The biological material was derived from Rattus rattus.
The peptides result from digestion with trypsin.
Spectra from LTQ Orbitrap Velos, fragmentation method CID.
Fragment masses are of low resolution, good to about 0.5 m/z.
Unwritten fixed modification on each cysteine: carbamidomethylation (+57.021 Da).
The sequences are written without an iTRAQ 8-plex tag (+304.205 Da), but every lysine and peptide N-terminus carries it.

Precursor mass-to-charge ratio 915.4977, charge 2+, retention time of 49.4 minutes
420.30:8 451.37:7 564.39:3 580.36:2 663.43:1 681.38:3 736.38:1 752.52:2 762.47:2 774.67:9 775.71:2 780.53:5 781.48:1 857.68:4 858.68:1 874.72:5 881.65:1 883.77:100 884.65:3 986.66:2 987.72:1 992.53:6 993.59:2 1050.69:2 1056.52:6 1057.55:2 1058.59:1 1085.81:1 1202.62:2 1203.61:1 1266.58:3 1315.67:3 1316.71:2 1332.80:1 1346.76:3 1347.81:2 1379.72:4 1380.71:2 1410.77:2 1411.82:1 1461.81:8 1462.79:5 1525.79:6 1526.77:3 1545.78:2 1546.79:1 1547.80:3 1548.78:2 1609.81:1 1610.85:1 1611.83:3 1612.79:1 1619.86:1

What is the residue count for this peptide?
Number of residues: 10.

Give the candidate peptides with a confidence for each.
DCTVEM(+15.99)PILK (99%)

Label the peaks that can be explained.
774.67 = y4 | 420.30 = b1 | 451.37 = y1 | 1056.52 = b6 | 780.53 = b4 | 1379.72 = b9 | 564.39 = y2 | 1266.58 = b8 | 681.38 = b3 | 1380.71 = b9 iso1 | 775.71 = y4 iso1 | 1410.77 = y9 | 1057.55 = b6 iso1 | 762.47 = b4-H2O | 580.36 = b2 | 781.48 = b4 iso1 | 1411.82 = y9 iso1

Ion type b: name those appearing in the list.
b1, b2, b3, b4, b6, b8 and b9.

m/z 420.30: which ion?
The ion b1 gives the peak at m/z 420.30; it corresponds to the first residue (D), charge 1+.

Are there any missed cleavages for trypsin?
Zero.